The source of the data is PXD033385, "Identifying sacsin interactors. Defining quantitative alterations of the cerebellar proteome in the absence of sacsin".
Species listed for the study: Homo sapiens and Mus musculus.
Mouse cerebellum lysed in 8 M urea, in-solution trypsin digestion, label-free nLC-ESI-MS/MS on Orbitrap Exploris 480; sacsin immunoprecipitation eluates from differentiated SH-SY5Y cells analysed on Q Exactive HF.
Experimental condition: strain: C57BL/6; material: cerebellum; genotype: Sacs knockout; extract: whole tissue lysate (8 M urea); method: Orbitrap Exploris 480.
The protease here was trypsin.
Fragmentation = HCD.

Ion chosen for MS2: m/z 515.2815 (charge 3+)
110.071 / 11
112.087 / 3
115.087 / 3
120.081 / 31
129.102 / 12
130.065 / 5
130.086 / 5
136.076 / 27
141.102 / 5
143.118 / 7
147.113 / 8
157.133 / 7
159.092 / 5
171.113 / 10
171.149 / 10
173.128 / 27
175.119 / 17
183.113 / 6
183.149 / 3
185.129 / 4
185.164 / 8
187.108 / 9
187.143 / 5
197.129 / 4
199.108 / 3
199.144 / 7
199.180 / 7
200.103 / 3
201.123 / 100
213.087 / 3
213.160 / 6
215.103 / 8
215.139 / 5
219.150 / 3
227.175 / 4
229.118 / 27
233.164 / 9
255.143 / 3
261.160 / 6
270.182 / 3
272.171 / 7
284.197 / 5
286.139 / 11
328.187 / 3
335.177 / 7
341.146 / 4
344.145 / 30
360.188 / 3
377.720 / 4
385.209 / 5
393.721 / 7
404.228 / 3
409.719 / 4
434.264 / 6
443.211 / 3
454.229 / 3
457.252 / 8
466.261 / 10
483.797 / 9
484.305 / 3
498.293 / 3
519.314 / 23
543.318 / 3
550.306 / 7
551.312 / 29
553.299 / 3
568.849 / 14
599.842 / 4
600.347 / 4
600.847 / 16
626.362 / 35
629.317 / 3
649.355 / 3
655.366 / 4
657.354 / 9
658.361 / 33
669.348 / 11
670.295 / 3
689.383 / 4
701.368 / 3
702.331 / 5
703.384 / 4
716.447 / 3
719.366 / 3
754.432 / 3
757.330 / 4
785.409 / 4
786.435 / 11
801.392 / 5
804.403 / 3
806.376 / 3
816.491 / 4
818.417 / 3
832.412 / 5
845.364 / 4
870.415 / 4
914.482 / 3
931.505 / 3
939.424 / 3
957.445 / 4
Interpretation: DLDVAVLVGSM(ox)PRR (0.99)
Modifications: oxidation on M11
Molecular formula: C65H114N20O21S
Calculated mass: 1542.8188 Da
Error: +2.5 ppm
Cleavages seen: 7 of 13
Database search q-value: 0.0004
Protein match: Malate dehydrogenase, cytoplasmic (Mdh1, P14152)
Position in protein: 80-93
Neutral mass: 1542.823 Da
Order taken from the database: D1-L2, A5-V6, G9-R13
Peak assignments: imm. R-NH3 (112.087) | y1 (175.119) | a2 (201.123) | b2 (229.118) | internal VAV (270.182) | internal AVL (284.197) | internal DVA (286.139) | y6-CH4SO 2+ (328.187) | b3 (344.145) | y6 2+ (360.188) | y7-CH4SO 2+ (377.720) | internal DVAV (385.209) | y7 2+ (409.719) | y8-CH4SO 2+ (434.264) | b4 (443.211) | y8-H2O 2+ (457.252) | y8 2+ (466.261) | y10-CH4SO 2+ (519.314) | y10 2+ (551.312) | y11-CH4SO 2+ (568.849) | y11 2+ (600.847) | y12-CH4SO 2+ (626.362) | y12-H2O 2+ (649.355) | y6-CH4SO (655.366) | y12 2+ (658.361) | y6-NH3 (702.331) | y6 (719.366) | y7-CH4SO (754.432) | y8-NH3 (914.482) | y8 (931.505)